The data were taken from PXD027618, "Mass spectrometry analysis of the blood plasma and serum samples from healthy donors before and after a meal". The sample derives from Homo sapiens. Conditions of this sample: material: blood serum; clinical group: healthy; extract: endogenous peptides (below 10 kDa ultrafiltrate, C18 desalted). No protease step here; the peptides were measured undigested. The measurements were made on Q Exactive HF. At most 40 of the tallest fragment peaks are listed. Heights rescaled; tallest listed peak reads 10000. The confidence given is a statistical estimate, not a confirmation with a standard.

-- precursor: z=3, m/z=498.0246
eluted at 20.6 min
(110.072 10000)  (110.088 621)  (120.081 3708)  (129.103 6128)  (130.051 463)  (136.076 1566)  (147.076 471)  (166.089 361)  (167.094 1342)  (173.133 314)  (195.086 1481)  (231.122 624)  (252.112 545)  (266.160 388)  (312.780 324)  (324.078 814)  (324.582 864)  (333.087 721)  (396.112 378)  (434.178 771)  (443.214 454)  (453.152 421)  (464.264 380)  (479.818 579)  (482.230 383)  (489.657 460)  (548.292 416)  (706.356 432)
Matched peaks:
129.10 b2^2
ID: KKRKIPKLVLRI
P(correct): 0.60